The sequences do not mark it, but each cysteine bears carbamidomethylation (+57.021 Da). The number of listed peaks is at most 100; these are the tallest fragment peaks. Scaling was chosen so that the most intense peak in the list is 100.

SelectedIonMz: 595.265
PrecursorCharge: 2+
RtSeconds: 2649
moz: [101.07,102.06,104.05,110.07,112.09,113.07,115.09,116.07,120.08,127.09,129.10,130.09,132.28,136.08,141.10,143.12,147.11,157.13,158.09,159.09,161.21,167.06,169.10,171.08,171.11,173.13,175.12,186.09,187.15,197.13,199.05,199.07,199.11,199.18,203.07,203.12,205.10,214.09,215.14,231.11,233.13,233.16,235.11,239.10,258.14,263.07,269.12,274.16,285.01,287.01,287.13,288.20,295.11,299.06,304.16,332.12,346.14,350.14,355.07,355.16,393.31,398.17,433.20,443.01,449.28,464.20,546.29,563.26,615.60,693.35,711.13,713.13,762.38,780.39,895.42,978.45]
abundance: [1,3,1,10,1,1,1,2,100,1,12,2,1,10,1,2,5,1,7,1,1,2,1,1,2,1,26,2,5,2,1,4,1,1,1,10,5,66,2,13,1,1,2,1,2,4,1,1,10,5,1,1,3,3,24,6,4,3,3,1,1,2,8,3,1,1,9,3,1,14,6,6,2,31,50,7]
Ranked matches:
1. FM(+15.99)DSFIEER - confident, 99%
Modifications: oxidation on M2
Elemental formula: C52H76N12O18S
Monoisotopic mass: 1188.5121 Da
Intensity explained: 60%
Observed mass: 1188.515 Da
Fragment ions:
120.08	Imm-F
895.42	y7
780.39	y6
175.12	y1
304.16	y2
693.35	y5
231.11	b2-CH4SO
546.29	y4
433.20	y3
978.45	y8-CH4SO
158.09	y1-NH3
332.12	int DSF-H2O
346.14	b3-CH4SO
263.07	int M(+15.99)D
563.26	precursor-CH4SO^2
295.11	b2
350.14	int DSF
102.06	Imm-E
762.38	y6-H2O
235.11	int SF
287.13	y2-NH3
112.09	Imm-R-NH3
203.07	int DS
104.05	Imm-M

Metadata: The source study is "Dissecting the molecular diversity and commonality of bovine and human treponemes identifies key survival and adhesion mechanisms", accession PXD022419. Recorded for this sample: material: cell pellet. Proteins were proteolysed with trypsin. MS used: Q Exactive.